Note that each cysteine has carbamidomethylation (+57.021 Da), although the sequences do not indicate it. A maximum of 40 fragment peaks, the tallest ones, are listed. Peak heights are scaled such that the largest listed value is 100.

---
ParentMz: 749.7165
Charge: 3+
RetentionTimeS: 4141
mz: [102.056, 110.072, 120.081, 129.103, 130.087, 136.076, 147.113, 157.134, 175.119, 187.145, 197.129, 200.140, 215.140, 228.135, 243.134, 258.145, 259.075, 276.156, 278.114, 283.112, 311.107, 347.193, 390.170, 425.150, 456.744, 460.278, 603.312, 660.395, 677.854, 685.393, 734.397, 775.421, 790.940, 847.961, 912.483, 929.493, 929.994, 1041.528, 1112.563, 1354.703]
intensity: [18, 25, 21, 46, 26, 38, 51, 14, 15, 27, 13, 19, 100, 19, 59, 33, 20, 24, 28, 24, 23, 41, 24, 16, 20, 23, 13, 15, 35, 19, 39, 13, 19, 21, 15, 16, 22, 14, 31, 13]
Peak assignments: 147.11 [y1], 276.16 [y2], 347.19 [y3], 460.28 [y4], 660.40 [y6], 775.42 [y7], 912.48 [y8], 456.74 [y8²⁺], 1041.53 [y9], 1112.56 [y10], 1354.70 [y11], 677.85 [y11²⁺], 734.40 [y12²⁺], 790.94 [y13²⁺], 847.96 [y14²⁺], 929.49 [y15²⁺], 243.13 [b2], 390.17 [b3], 129.10 [y1-H2O], 130.09 [y1-NH3], 258.15 [y2-H2O], 215.14 [a2], 200.14 [int NI-CO], 228.14 [int NI], 278.11 [int YN], 283.11 [int M(+15.99)Y-CO], 311.11 [int M(+15.99)Y], 425.15 [int M(+15.99)YN], 102.06 [immonium E], 110.07 [immonium H], 136.08 [immonium Y], 929.99 [y15²⁺ iso1]
First choice: LEM(+15.99)YNILK(+114.04)AEHDSILAEK [confident]
PTMs: oxidation on M3 and a diglycine remnant of ubiquitin on K8; Theoretical neutral mass: 2246.1253 Da; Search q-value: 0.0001; Protein match: Threonine--tRNA ligase 1, cytoplasmic (TARS1, P26639); Position in protein: 58-75; Stretches of unproven order: L1-E2, S13-I14

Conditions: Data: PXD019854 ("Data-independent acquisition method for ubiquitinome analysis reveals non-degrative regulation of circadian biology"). This one is from Homo sapiens. Recorded for this sample: strain: U2OS; material: cells; treatment: MG132 (proteasome inhibitor); dose: 10 µM; time: 4 h; medium: DMEM with 10% fetal bovine serum; extract: diGly (K-ε-GG) antibody enrichment; fraction: pool P2. Proteins were digested with trypsin. The peptide ions were fragmented by HCD; the mass spectrometer was Q Exactive.